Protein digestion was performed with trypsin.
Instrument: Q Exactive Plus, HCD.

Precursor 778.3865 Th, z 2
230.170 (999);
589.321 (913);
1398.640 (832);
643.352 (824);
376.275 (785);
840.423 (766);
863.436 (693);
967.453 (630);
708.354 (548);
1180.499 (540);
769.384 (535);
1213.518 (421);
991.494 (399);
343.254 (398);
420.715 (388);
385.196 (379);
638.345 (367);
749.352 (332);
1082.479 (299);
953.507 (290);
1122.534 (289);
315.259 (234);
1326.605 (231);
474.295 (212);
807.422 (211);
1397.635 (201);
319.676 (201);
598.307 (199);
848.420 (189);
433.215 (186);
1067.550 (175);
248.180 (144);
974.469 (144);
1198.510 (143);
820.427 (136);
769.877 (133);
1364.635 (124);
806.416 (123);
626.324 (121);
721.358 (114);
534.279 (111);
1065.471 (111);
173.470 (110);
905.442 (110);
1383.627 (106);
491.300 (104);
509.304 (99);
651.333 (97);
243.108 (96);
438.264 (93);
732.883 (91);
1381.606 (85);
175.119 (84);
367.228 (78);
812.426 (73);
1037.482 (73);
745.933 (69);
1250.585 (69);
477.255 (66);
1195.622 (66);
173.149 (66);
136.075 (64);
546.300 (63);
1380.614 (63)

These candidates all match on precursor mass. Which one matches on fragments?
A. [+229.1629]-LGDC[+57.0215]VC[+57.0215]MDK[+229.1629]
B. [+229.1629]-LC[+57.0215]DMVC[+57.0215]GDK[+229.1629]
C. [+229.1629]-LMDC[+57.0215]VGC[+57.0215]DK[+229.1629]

Candidate C. Ion types: b and y; matched: 6 for A, 10 for B and 16 for C.

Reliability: 0.99
Marked peaks: 230.17 (tag ion); 315.26 (a1); 343.25 (b1); 376.28 (y1); 474.30 (b2); 491.30 (y2); 589.32 (b3); 651.33 (y3); 708.35 (y4); 721.36 (a4); 749.35 (b4); 769.38 (precursor-H2O^2); 769.88 (precursor-NH3^2); 807.42 (y5); 820.43 (a5); 848.42 (b5); 905.44 (b6); 967.45 (y6); 1037.48 (a7); 1065.47 (b7); 1082.48 (y7); 1180.50 (b8); 1213.52 (y8)